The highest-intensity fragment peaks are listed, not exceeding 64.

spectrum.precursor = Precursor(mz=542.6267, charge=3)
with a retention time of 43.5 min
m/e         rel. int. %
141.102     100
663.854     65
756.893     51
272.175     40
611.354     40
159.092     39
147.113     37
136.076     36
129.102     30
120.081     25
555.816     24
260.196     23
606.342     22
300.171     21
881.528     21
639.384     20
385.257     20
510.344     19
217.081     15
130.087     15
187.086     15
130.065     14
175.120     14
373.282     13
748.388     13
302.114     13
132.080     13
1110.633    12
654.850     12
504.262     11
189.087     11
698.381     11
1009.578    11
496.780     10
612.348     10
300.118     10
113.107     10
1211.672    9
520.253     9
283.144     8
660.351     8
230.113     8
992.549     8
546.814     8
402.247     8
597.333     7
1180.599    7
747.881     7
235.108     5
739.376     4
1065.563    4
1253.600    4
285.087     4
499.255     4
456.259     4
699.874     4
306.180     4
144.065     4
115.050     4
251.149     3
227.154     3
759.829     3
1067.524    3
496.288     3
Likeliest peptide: IWDTTQK[+114.0429]EHLLK
Match confidence: very high, 99%
PTMs: a diglycine remnant of ubiquitin on K7
Calculated monoisotopic mass: 1624.8573 Da
Mass error: +0.6 ppm
Share of listed intensity explained: 59%
Cleavages seen: 11 of 11
Protein match: WD repeat-containing protein 1 (Wdr1, O88342)
Taxon: Mus musculus
Order not shown by the fragments: none
Peak labels: y1-H2O = 129.102 | y1-NH3 = 130.087 | y1 = 147.113 | imm(W) = 159.092 | internal-DT-CO = 189.087 | internal-DT = 217.081 | internal-TQ = 230.113 | internal-HL = 251.149 | y2 = 260.196 | a2 = 272.175 | b2 = 300.171 | internal-WD = 302.114 | y3 = 373.282 | y7-H2O++ = 496.288 | y7-NH3++ = 496.780 | y4 = 510.344 | y8-H2O++ = 546.814 | y8++ = 555.816 | y9-H2O++ = 597.333 | y9++ = 606.342 | y5 = 639.384 | y10-H2O++ = 654.850 | y10++ = 663.854 | y11-H2O++ = 747.881 | y11-NH3++ = 748.388 | y11++ = 756.893 | y6 = 881.528 | y7-NH3 = 992.549 | y7 = 1009.578 | y8 = 1110.633 | y9 = 1211.672 | b9 = 1253.600

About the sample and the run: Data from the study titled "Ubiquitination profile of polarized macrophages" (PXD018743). Material from Mus musculus was analysed. Sample details: material: macrophages; treatment: lipopolysaccharide; extract: K-ε-GG ubiquitin remnant peptide enrichment. The peptides come from proteins digested with trypsin. Precursors were fragmented using HCD; instrument: Q Exactive.